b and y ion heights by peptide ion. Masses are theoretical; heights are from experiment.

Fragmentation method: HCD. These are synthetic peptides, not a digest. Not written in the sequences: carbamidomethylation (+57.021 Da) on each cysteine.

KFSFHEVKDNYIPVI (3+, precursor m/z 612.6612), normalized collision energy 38
132.102: 72.6 y1
231.170: 37.1 y2
276.171: 17.7 b2
324.169: 11.3 b5^2+
328.223: 100.0 y3
363.203: 9.7 b3
388.690: 12.9 b6^2+
438.224: 4.8 b7^2+
502.272: 4.8 b8^2+
510.271: 16.1 b4
559.785: 6.5 b9^2+
616.807: 19.4 b10^2+
647.330: 30.6 b5
698.338: 33.9 b11^2+
754.880: 6.5 b12^2+
776.373: 27.4 b6
875.441: 32.2 b7
1003.536: 4.8 b8
1118.563: 4.8 b9
1232.606: 4.8 b10
1395.669: 1.6 b11

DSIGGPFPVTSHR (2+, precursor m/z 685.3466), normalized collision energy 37
175.119: 17.0 y1
203.066: 9.0 b2
312.178: 5.0 y2
316.150: 1.0 b3
348.693: 13.0 y6^2+
373.172: 2.0 b4
399.210: 7.0 y3
500.258: 16.0 y4
599.326: 7.0 y5
696.379: 100.0 y6
843.447: 12.0 y7
940.500: 30.0 y8
997.521: 19.0 y9
1054.543: 50.0 y10
1167.627: 2.0 y11

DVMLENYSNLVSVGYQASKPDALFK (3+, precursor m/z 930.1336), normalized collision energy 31
147.113: 16.2 y1
204.136: 5.4 y3^2+
215.103: 100.0 b2
294.181: 29.7 y2
346.143: 75.7 b3
459.227: 16.2 b4
478.302: 21.6 y4
588.270: 10.8 b5
662.848: 18.9 y12^2+
690.382: 54.1 y6
702.313: 5.4 b6
712.383: 8.1 y13^2+
755.899: 18.9 y14^2+
805.433: 16.2 y15^2+
818.477: 10.8 y7
861.975: 5.4 y16^2+
865.376: 13.5 b7
905.509: 16.2 y8
918.996: 10.8 y17^2+
962.512: 16.2 y18^2+
976.546: 21.6 y9
1101.066: 10.8 y20^2+
1104.605: 13.5 y10
1165.587: 10.8 y21^2+
1222.129: 8.1 y22^2+
1267.668: 13.5 y11
1287.649: 5.4 y23^2+
1324.690: 62.2 y12
1423.758: 10.8 y13
1510.790: 45.9 y14
1609.858: 10.8 y15

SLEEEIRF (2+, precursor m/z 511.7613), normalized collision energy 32
166.086: 2.0 y1
201.123: 26.0 b2
322.187: 13.0 y2
330.166: 4.0 b3
435.271: 22.0 y3
564.314: 21.0 y4
693.357: 44.0 y5
822.399: 100.0 y6
935.483: 2.0 y7

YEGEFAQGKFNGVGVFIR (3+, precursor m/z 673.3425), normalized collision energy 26
175.119: 3.0 y1
293.113: 39.0 b2
350.135: 7.0 b3
435.271: 5.0 y3
479.177: 7.0 b4
534.340: 2.0 y4
568.832: 2.0 y10^2+
591.361: 26.0 y5
597.343: 13.0 y11^2+
626.246: 2.0 b5
636.288: 1.0 b11^2+
661.372: 9.0 y12^2+
664.799: 1.0 b12^2+
690.430: 3.0 y6
696.891: 24.0 y13^2+
697.283: 2.0 b6
747.451: 8.0 y7
770.425: 33.0 y14^2+
825.341: 2.0 b7
834.946: 6.0 y15^2+
861.494: 6.0 y8
863.457: 100.0 y16^2+
927.979: 15.0 y17^2+
1008.562: 8.0 y9
1136.657: 1.0 y10
1193.679: 4.0 y11

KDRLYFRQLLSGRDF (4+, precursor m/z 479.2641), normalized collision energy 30
166.086: 4.8 y1
291.138: 6.5 y5^2+
364.537: 11.3 y9^3+
369.873: 1.6 b8^3+
407.568: 6.5 b9^3+
445.263: 1.6 b10^3+
490.277: 3.2 b7^2+
494.236: 19.4 y4
546.301: 24.2 y9^2+
554.307: 4.8 b8^2+
557.642: 11.3 y13^3+
581.268: 100.0 y5
595.985: 91.9 y14^3+
610.849: 16.1 b9^2+
619.836: 9.7 y10^2+
667.391: 3.2 b10^2+
694.352: 9.7 y6
701.367: 3.2 y11^2+
757.909: 1.6 y12^2+